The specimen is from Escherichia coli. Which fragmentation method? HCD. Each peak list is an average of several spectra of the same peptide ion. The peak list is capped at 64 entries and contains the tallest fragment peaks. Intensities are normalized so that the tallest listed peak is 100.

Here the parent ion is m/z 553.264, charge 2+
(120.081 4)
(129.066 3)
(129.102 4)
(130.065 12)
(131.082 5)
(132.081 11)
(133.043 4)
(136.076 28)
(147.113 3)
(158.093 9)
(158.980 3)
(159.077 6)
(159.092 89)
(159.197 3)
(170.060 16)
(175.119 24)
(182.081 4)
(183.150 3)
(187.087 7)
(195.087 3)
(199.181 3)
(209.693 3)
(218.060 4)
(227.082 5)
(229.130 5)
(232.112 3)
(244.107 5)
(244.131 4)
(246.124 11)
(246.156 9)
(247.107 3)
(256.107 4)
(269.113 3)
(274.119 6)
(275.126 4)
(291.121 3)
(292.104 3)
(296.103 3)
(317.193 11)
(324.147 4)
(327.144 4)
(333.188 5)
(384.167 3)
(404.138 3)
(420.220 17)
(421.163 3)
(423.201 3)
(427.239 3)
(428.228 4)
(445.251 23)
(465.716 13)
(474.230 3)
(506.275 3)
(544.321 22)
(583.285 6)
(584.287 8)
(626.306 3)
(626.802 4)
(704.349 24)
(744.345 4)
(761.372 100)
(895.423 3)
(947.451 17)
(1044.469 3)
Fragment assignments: 175.12 [y1] | 246.16 [y2] | 317.19 [y3] | 445.25 [y4] | 544.32 [y5] | 704.35 [y6] | 761.37 [y7] | 947.45 [y8] | 474.23 [y8^2+] | 159.08 [b2] | 158.09 [y1-NH3] | 229.13 [y2-NH3] | 427.24 [y4-H2O] | 428.23 [y4-NH3] | 744.35 [y7-NH3] | 465.72 [y8-NH3^2+] | 327.14 [b3-H2O] | 384.17 [b4-H2O] | 131.08 [a2] | 218.06 [int. GC[Carbamidomethyl]] | 244.11 [int. WG] | 246.12 [int. SW-CO] | 256.11 [int. SW-H2O] | 274.12 [int. SW] | 404.14 [int. WGC[Carbamidomethyl]] | 133.04 [imm(C(cam))] | 159.09 [imm(W)]
Leading candidate: ASWGC[Carbamidomethyl]VQAAR 0.99
Mods: carbamidomethylation on C5
Formula: C46H72N16O14S
Monoisotopic mass: 1104.5135 Da
Share of listed intensity explained: 67%
Protein's organism: Escherichia coli
Residues the ladder does not order: A1-S2